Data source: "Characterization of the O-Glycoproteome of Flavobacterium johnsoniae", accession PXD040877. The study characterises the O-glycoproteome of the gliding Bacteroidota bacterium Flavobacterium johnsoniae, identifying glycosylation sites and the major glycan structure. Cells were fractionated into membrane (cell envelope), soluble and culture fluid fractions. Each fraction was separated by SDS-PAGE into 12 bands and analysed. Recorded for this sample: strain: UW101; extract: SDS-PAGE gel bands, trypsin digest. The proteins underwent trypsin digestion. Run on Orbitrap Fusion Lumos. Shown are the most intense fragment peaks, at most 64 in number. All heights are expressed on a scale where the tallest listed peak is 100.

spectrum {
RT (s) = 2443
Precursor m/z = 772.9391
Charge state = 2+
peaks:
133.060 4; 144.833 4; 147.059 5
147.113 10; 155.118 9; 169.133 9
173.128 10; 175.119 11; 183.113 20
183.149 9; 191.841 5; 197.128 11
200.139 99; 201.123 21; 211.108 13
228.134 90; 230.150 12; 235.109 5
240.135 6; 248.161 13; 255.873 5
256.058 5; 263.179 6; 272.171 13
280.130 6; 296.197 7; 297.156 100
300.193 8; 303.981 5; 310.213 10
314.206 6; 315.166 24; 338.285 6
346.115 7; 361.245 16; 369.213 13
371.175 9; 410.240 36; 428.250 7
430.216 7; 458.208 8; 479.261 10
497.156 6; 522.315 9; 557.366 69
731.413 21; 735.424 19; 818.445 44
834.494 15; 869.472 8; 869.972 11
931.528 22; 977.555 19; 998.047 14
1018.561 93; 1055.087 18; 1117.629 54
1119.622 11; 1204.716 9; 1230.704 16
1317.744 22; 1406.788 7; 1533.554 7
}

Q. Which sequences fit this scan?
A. NLSLVSISC[Propionamide]PVLTK
Confidence: probable

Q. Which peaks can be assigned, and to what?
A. 147.113: y(1) | 169.133: int. PV-CO | 173.128: int. LS-CO | 183.113: int. LS-H2O | 197.128: int. PV | 200.139: a(2) | 201.123: int. LS | 211.108: b(2)-NH3 | 228.134: b(2) | 230.150: y(2)-H2O | 248.161: y(2) | 296.197: int. LSL-H2O | 297.156: b(3)-H2O | 300.193: int. SLV | 310.213: int. PVL | 314.206: int. LSL | 315.166: b(3) | 361.245: y(3) | 371.175: int. C[Propionamide]PV | 410.240: b(4)-H2O | 428.250: b(4) | 458.208: int. SC[Propionamide]PV | 557.366: y(5) | 731.413: y(6) | 818.445: y(7) | 931.528: y(8) | 1018.561: y(9) | 1117.629: y(10) | 1230.704: y(11) | 1317.744: y(12)

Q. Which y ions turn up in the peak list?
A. y1, y2, y3, y5, y6, y7, y8, y9, y10, y11 and y12.

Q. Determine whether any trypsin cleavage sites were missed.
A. None.

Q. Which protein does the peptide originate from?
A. Uncharacterized protein (Fjoh_3420, A5FEC9), residues 240 to 253.